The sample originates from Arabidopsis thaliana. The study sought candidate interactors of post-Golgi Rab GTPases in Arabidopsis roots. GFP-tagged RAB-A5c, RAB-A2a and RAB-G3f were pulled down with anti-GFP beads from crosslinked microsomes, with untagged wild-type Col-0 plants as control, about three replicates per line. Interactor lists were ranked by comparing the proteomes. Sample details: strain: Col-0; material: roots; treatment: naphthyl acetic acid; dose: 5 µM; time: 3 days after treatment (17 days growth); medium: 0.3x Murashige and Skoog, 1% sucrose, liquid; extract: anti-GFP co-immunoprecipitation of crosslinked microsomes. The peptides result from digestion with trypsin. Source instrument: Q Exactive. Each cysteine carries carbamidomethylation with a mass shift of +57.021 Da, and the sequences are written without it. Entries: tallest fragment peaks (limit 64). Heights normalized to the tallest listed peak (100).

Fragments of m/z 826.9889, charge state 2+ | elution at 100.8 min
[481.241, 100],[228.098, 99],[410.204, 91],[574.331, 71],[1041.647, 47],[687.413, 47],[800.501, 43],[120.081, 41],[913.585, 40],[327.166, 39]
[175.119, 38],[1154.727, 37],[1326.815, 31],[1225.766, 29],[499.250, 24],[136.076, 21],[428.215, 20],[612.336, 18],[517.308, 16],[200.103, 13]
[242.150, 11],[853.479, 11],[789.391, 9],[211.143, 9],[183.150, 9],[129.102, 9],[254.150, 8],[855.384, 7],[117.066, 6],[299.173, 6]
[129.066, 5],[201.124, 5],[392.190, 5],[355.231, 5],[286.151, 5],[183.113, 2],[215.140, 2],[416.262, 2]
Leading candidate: (+27.99)-AQVTALQLIIGTLQR 90%
Modified residues: formylation on the N-terminus
Chemical formula: C73H129N21O22
Calculated monoisotopic mass: 1651.9621 Da
Explained intensity: 87%
Backbone bonds with an ion: 12 of 14
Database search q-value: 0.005
Precursor neutral mass: 1651.963 Da
Order taken from the database: A1-Q2, L13-Q14
Interpreted peaks: 175.119 = y(1) | 183.113 = int(VT-H2O) | 200.103 = a(2) | 201.124 = int(VT) | 215.140 = int(TL) | 228.098 = b(2) | 242.150 = int(LQ) | 286.151 = y(2)-NH3 | 299.173 = a(3) | 327.166 = b(3) | 355.231 = int(LQL) | 410.204 = b(4)-H2O | 416.262 = y(3) | 428.215 = b(4) | 481.241 = b(5)-H2O | 499.250 = b(5) | 517.308 = y(4) | 574.331 = y(5) | 612.336 = b(6) | 687.413 = y(6) | 800.501 = y(7) | 853.479 = b(8) | 913.585 = y(8) | 1041.647 = y(9) | 1154.727 = y(10) | 1225.766 = y(11) | 1326.815 = y(12)